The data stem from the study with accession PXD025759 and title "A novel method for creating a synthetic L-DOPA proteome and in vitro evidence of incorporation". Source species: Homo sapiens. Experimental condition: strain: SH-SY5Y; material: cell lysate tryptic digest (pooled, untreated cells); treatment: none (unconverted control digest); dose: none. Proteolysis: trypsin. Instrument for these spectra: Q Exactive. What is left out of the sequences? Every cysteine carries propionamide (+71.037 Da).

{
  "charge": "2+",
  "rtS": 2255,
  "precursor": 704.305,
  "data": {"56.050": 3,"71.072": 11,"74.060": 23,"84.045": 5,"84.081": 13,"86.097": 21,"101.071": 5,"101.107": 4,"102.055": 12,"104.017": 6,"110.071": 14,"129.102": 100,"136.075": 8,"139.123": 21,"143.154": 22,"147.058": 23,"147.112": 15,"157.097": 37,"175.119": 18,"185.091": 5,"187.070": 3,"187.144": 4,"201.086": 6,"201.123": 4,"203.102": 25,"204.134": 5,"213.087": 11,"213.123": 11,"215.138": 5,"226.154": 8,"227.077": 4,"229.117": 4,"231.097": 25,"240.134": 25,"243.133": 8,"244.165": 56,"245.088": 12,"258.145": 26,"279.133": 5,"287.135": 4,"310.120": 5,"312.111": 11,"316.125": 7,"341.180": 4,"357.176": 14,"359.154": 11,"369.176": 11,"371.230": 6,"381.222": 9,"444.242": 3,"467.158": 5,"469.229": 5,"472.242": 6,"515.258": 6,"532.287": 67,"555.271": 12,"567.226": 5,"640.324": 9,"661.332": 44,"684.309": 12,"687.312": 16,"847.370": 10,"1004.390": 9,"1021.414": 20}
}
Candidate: GVTECYECHPK, probability 99%
PTMs: only the fixed ones | Elemental formula: C59H90N16O20S2 | Monoisotopic mass: 1406.5959 Da | Explained intensity: 47% | Backbone bonds with an ion: 9 of 10 | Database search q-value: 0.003 | Source protein: SUMO-activating enzyme subunit 2 (UBA2, Q9UBT2) | Residues: 154-164 | Protein's organism: Homo sapiens
Annotation: 74.060 immonium T, 84.045 immonium E-H2O, 84.081 immonium K-NH3, 101.107 immonium K, 102.055 immonium E, 110.071 immonium H, 129.102 a2, 136.075 immonium Y, 147.112 y1, 157.097 b2, 226.154 y2-H2O, 240.134 b3-H2O, 244.165 y2, 258.145 b3, 369.176 b4-H2O, 381.222 y3, 467.158 internal ECY, 555.271 y4, 567.226 y8-NH3++, 684.309 y5, 847.370 y6, 1004.390 y7-NH3, 1021.414 y7